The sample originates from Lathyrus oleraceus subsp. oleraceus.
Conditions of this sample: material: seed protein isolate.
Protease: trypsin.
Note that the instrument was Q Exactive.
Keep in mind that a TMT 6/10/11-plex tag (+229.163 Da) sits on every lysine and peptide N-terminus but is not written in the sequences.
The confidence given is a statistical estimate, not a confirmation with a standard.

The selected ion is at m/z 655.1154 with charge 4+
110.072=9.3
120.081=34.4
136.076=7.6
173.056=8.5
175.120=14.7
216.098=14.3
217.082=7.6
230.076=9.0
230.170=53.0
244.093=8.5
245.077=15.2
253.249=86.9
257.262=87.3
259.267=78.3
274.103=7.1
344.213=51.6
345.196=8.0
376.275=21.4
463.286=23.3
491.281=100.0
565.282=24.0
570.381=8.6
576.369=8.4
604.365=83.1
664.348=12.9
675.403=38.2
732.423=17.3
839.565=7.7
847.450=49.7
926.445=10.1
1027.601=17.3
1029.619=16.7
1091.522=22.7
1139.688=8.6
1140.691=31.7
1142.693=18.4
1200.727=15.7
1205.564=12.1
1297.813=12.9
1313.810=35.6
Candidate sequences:
1. NFLAGDEDNVISQIQRP[+15.9949]VK 0.70
Precursor neutral mass: 2616.432 Da
Assigned peaks:
376.275,y1+
1200.727,y8+
1313.810,y9+
344.213,b1+
491.281,b2+
604.365,b3+
675.403,b4+
732.423,b5+
847.450,b6+
1091.522,b8+
1205.564,b9+
570.381,y3-H2O+
463.286,a2+
576.369,a3+
173.056,int GD
216.098,int SQ
217.082,int DE-CO
230.076,int DN
244.093,int AGD
245.077,int DE
120.081,F immonium
230.170,intact tag